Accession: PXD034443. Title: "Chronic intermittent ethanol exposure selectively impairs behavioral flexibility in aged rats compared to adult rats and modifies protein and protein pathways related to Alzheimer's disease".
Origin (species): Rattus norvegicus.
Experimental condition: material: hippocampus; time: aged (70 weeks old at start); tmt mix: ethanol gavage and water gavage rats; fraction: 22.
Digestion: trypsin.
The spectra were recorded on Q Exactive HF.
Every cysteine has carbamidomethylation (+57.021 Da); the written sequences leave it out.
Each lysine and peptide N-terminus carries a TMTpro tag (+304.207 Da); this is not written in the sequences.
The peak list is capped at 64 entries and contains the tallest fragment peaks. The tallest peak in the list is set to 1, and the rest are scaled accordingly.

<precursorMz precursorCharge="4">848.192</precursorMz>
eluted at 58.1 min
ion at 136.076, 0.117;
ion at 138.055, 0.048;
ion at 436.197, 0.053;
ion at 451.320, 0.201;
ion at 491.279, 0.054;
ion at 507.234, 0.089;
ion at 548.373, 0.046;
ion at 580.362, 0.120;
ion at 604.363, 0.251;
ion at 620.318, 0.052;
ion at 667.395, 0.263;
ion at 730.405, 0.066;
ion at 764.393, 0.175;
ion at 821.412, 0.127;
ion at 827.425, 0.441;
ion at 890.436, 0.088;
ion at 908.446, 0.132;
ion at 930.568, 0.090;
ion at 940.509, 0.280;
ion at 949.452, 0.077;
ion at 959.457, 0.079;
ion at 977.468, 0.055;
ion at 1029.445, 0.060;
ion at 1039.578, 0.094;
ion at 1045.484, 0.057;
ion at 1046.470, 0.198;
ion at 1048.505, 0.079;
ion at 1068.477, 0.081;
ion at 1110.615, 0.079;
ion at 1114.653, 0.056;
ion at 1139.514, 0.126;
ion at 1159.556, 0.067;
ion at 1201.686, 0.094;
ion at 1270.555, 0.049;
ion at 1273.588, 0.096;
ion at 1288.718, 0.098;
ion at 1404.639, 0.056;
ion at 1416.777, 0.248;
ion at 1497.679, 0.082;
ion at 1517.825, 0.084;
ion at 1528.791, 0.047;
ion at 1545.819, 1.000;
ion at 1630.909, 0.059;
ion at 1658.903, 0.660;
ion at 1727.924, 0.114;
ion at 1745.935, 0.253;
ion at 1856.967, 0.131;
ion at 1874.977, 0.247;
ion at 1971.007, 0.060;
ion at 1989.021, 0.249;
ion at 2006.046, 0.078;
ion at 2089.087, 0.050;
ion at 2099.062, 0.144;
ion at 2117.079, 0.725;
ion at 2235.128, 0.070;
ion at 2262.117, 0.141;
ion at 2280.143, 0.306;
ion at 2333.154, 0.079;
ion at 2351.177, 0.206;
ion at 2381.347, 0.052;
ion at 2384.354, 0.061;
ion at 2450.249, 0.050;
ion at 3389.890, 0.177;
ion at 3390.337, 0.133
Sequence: RPVSVSPSSSQEISENQYAVICSEK (0.99)
Modifications: only the fixed ones
Molecular formula: C132[13C]14H239N35[15N]4O50S
Intensity explained: 70%
Bonds covered: 18 of 24
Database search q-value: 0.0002
Protein match: Syntaxin-binding protein 5 (Stxbp5, Q9WU70)
Position in protein: 898-922
Organism: Rattus norvegicus
Neutral mass: 3388.739 Da
Order not fixed by the main ion series: R1-S6, P7-S8
Peak identities: 136.076 [imm. Y], 451.320 [y1], 580.362 [y2], 667.395 [y3], 827.425 [y4], 930.568 [b6], 940.509 [y5], 1039.578 [y6], 1110.615 [y7], 1114.653 [b8], 1201.686 [b9], 1288.718 [b10], 1416.777 [b11], 1517.825 [a12], 1528.791 [b12-NH3], 1545.819 [b12], 1630.909 [a13], 1658.903 [b13], 1727.924 [b14-H2O], 1745.935 [b14], 1856.967 [b15-H2O], 1874.977 [b15], 1971.007 [b16-H2O], 1989.021 [b16], 2089.087 [a17], 2099.062 [b17-H2O], 2117.079 [b17], 2262.117 [b18-H2O], 2280.143 [b18], 2333.154 [b19-H2O], 2351.177 [b19], 2450.249 [b20]